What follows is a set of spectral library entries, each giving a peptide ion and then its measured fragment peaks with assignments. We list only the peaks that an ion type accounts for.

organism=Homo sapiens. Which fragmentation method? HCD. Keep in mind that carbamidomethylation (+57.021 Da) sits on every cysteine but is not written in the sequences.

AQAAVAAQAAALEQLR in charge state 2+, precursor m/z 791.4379
143.082,19 <AA internal>
143.118,12 <AV-CO internal>
171.112,11 <AV internal>
175.118,49 <y(1)>
183.076,13 <b(2)-NH3>
200.103,73 <b(2)>
214.118,15 <AAA internal>
242.150,19 <QL internal>
254.112,12 <b(3)-NH3>
271.140,85 <b(3)>
313.186,31 <AAVA internal>
325.149,31 <b(4)-NH3>
342.177,43 <b(4)>
370.208,38 <QAAV internal>
416.260,13 <y(3)>
424.216,12 <b(5)-NH3>
441.246,16 <b(5)>
512.285,17 <b(6)>
545.309,14 <y(4)>
566.294,15 <b(7)-NH3>
583.320,15 <b(7)>
729.419,51 <y(6)>
782.403,13 <b(9)>
800.461,48 <y(7)>
871.500,53 <y(8)>
999.552,31 <y(9)>
1070.598,100 <y(10)>
1141.625,98 <y(11)>
1240.698,40 <y(12)>
Conf.: very strong

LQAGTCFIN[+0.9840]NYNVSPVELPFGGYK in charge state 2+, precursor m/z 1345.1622
147.112,3 <y(1)>
230.111,4 <AGT internal>
242.150,9 <b(2)>
310.176,2 <y(2)>
313.188,2 <b(3)>
367.198,4 <y(3)>
424.219,16 <y(4)>
471.257,4 <b(5)>
522.237,4 <TCFI internal>
613.278,5 <b(6)-H2O>
631.286,3 <b(6)>
668.340,100 <y(6)>
760.343,7 <b(7)-H2O>
761.331,8 <b(7)-NH3>
778.353,9 <b(7)>
781.424,26 <y(7)>
873.420,5 <b(8)-H2O>
891.436,9 <b(8)>
910.469,15 <y(8)>
956.481,2 <y(17)²⁺>
1006.464,6 <b(9)>
1106.588,42 <y(10)>
1120.510,3 <b(10)>
1193.620,49 <y(11)>
1224.583,3 <y(22)²⁺>
1265.569,2 <b(11)-H2O>
1283.570,3 <b(11)>
1292.699,9 <y(12)>
1406.736,12 <y(13)>
1479.667,3 <b(13)-NH3>
1496.690,8 <b(13)>
1566.699,4 <b(14)-NH3>
1569.789,10 <y(14)>
1583.708,4 <b(14)>
1683.834,9 <y(15)>
1798.863,23 <y(16)>
1911.949,6 <y(17)>
Conf.: very strong

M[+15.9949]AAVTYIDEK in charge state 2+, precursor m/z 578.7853
129.103,22 <y(1)-H2O>
130.087,13 <y(1)-NH3>
136.076,22 <immonium Y>
143.118,22 <AV-CO internal>
147.113,30 <y(1)>
155.082,15 <b(2)-CH4SO>
171.113,9 <AV internal>
191.086,87 <a(2)>
219.081,100 <b(2)>
226.120,24 <b(3)-CH4SO>
258.146,30 <y(2)-H2O>
262.123,11 <a(3)>
276.157,38 <y(2)>
290.118,68 <b(3)>
325.188,12 <b(4)-CH4SO>
389.186,10 <b(4)>
391.184,35 <y(3)>
493.229,10 <TYID internal>
504.267,23 <y(4)>
546.786,38 <prec-CH4SO²⁺>
667.332,39 <y(5)>
768.379,85 <y(6)>
867.446,69 <y(7)>
938.487,70 <y(8)>
1009.528,17 <y(9)>
Conf.: very strong

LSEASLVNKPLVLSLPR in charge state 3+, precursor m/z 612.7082
173.130,25 <a(2)>
175.120,6 <y(1)>
183.113,12 <b(2)-H2O>
183.150,5 <PL-CO internal>
199.072,6 <SE-H2O internal>
201.088,5 <EA internal>
201.125,28 <b(2)>
211.145,5 <PL internal>
217.083,9 <SE internal>
243.148,16 <NK internal>
255.147,9 <y(2)-NH3>
270.110,3 <SEA-H2O internal>
272.170,8 <y(2)>
288.120,14 <SEA internal>
312.158,15 <b(3)-H2O>
330.168,7 <b(3)>
383.194,3 <b(4)-H2O>
385.257,5 <y(3)>
401.205,7 <b(4)>
470.231,11 <b(5)-H2O>
472.291,29 <y(4)>
488.240,4 <b(5)>
511.843,5 <y(9)²⁺>
568.865,5 <y(10)²⁺>
585.376,32 <y(5)>
618.399,13 <y(11)²⁺>
674.942,9 <y(12)²⁺>
684.445,16 <y(6)>
718.457,17 <y(13)²⁺>
718.956,20 <y(13)²⁺ 13C>
753.975,24 <y(14)²⁺>
797.531,7 <y(7)>
809.491,8 <y(15)-H2O²⁺>
809.998,9 <y(15)-H2O²⁺ 13C>
818.500,25 <y(15)²⁺>
853.505,6 <y(16)-NH3²⁺>
862.012,31 <y(16)²⁺>
894.582,100 <y(8)>
1022.676,9 <y(9)>
1136.727,19 <y(10)>
1235.785,7 <y(11)>
Conf.: very strong